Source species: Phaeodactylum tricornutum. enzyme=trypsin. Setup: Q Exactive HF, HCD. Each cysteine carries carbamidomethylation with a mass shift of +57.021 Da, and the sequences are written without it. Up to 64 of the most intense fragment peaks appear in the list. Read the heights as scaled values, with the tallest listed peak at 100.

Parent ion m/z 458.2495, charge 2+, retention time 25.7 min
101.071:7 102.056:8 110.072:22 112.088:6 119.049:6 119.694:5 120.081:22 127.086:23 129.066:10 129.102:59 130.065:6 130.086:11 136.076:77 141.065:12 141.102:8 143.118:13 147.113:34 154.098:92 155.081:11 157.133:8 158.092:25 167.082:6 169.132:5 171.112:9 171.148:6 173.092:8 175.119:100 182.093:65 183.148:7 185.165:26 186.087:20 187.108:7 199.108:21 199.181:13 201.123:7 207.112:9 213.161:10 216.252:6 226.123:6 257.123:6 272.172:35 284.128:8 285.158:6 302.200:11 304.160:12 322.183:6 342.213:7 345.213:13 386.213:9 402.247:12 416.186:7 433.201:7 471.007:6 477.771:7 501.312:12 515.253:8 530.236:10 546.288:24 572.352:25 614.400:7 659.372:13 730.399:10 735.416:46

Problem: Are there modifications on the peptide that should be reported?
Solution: No, nothing to report.

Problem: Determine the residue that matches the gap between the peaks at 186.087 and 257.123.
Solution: That is a gap of 71.036, so it matches alanine (A) (residue mass 71.037).

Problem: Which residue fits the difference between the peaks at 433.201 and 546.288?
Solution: The gap amounts to 113.087; the matching residue is leucine or isoleucine (L/I) at residue mass 113.084.

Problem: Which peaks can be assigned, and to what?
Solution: 175.119 y1 +R, 304.160 y2 +E, 433.201 y3 +E, 546.288 y4 +L, 659.372 y5 +L, 730.399 y6 +A, 186.087 b3 +GGA, 257.123 b4 +A, 158.092 a3, 102.056 imm. E, 112.088 imm. R-NH3

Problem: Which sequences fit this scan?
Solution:
* GGAALLEER - very high

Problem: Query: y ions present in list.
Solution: y1, y2, y3, y4, y5 and y6.